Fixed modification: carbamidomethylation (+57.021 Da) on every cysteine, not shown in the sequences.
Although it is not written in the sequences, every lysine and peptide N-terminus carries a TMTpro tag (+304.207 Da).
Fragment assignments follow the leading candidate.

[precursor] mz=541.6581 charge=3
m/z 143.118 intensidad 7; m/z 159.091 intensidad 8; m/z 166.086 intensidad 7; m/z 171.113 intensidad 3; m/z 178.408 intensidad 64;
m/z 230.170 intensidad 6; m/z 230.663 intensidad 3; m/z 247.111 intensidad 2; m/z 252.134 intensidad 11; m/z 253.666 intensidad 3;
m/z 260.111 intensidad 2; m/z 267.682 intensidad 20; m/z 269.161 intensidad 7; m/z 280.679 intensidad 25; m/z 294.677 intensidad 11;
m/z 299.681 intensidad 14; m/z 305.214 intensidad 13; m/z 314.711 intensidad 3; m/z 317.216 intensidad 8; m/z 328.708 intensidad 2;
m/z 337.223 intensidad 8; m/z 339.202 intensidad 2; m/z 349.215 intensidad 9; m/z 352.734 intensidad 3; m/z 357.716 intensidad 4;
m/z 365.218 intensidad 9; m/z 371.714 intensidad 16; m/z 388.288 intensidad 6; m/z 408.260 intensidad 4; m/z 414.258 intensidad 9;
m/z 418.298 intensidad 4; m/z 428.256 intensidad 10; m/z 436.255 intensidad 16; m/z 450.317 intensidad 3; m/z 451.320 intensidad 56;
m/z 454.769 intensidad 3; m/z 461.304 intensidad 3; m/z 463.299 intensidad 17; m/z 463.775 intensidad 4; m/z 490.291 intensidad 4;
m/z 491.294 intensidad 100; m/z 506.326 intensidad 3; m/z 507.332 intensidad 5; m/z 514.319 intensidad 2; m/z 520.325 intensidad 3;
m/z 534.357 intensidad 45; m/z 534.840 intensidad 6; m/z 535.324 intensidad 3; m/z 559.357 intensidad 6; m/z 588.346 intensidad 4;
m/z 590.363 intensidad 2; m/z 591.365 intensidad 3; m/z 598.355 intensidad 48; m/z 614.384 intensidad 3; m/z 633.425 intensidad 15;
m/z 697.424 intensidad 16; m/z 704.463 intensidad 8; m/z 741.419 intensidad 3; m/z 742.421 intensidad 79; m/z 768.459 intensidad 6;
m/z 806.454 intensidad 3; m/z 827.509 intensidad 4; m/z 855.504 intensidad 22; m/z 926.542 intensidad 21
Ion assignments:
- y1, 451.320
- y2, 598.355
- y2++, 299.681
- y3, 697.424
- y3++, 349.215
- y4, 768.459
- b1, 491.294
- b2, 588.346
- b4, 742.421
- b5, 855.504
- b6, 926.542
- y2-CH4SO, 534.357
- y2-CH4SO++, 267.682
- y3-CH4SO, 633.425
- y3-CH4SO++, 317.216
- y4-CH4SO, 704.463
- a1, 463.299
- a5, 827.509
- prec-CH4SO+++, 520.325
- int(GL-CO), 143.118
- int(GL), 171.113
- int(VM[+15.9949]), 247.111
- int(PPG), 252.134
- int(PGLA), 339.202
- int(PPGL), 365.218
- int(PPGLA), 436.255
- int(PPGLAV), 535.324
- imm. W, 159.091
- tag ion, 305.214
Suggested sequence: WPPGLAVM[+15.9949]K
Probability: 99%
PTMs: oxidation on M8
Elemental formula: C64[13C]14H125N13[15N]4O17S
Theoretical neutral mass: 1621.9511 Da
Error: +0.8 ppm
Explained intensity: 70%
Bonds covered: 7 of 8
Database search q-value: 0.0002
Protein: E3 ubiquitin-protein ligase RAD18 (RAD18, Q9NS91)
Position in protein: 9-17
Order taken from the database: P3-G4

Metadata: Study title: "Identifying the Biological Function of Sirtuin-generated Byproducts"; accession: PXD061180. The sample was sourced from Homo sapiens. Experimental condition: strain: HCT116; material: cell lysate; extract: soluble fraction after 48-58 °C heat gradient; multiplexed treatments: water control, O-acetyl-ADP-ribose, ADP-ribose, nicotinamide, NAD, AMP (1 mM each). The sample was digested using trypsin. Setup: Orbitrap Fusion Lumos, HCD.